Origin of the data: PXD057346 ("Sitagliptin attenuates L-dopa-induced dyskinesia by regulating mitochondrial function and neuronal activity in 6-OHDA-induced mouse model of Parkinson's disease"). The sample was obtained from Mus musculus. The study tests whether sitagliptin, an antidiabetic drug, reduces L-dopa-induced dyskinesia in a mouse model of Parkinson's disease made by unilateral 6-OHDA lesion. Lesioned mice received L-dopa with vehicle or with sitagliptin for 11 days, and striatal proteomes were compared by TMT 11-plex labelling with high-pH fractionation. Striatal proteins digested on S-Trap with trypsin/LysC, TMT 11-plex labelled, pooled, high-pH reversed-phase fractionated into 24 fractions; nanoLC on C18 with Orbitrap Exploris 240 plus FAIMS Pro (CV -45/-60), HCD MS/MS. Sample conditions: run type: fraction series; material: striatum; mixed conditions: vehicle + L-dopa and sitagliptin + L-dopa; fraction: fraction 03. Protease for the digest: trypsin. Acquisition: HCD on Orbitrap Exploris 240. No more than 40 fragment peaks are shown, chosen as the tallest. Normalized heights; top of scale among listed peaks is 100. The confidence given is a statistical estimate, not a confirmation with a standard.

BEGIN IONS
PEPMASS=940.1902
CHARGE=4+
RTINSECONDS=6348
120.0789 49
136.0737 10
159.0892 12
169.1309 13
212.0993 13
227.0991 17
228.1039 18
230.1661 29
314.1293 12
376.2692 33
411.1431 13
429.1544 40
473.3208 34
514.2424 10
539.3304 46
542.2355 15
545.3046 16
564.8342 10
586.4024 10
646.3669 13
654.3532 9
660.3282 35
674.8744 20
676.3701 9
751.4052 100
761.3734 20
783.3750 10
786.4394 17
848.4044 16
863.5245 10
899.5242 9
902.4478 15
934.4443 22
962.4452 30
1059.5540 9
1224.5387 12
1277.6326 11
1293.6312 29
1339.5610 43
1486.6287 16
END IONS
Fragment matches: y1 = 376.2692, y2 = 539.3304, y3 = 654.3532, y4 = 751.4052, y9 = 1293.6312, b3 = 545.3046, b4 = 660.3282, b5 = 761.3734, b6 = 848.4044, b7 = 962.4452, b9 = 1224.5387, b10 = 1339.5610, b11 = 1486.6287, internal-PN = 212.0993, internal-PE = 227.0991, internal-PES = 314.1293, internal-PESD = 429.1544, internal-PESDI = 542.2355, F immonium = 120.0789, Y immonium = 136.0737, intact tag = 230.1661
Peptide: (+229.16)-SIDDTSNFDDFPESDILQPVPNTTEPDYK(+229.16) 0.90
Formula: C160[13C]8H251N35[15N]2O60 | Error: -16.5 ppm | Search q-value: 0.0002 | Protein: Serine/threonine-protein kinase 38-like (Stk38l, Q7TSE6) | Organism: Mus musculus | Measured neutral mass: 3756.732 Da | Stretches of unproven order: S1-D3, F8-D9, P12-V20, P21-E25